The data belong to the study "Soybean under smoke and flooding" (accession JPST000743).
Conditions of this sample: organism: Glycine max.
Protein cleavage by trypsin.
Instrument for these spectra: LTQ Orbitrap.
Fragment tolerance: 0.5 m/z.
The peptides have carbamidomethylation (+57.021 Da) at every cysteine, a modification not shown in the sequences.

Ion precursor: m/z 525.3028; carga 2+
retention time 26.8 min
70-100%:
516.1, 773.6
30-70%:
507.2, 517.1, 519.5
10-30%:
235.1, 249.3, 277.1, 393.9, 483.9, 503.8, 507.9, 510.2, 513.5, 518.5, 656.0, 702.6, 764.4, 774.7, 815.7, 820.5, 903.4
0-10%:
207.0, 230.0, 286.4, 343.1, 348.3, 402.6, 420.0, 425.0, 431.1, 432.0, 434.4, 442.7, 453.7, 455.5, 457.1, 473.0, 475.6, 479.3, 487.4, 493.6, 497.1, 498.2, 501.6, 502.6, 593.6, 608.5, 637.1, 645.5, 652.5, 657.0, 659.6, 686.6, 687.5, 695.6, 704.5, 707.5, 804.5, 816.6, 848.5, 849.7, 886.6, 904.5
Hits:
1) IYAGITNAVK [99%]
PTMs: none
Molecular formula: C48H80N12O14
Monoisotopic mass: 1048.5917 Da
Error: -0.6 ppm
Intensity explained: 40%
Cleavages seen: 7 of 9
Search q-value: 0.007
Order not fixed by the main ion series: I1-Y2, N7-A8
What each peak is:
m/z 249.3: a2
m/z 277.1: b2
m/z 348.3: b3
m/z 431.1: y4
m/z 516.1: precursor-H2O++
m/z 518.5: b5
m/z 645.5: y6
m/z 702.6: y7
m/z 773.6: y8
m/z 774.7: y8 M+1
m/z 804.5: b8
m/z 886.6: b9-NH3
m/z 903.4: b9
m/z 904.5: b9 M+1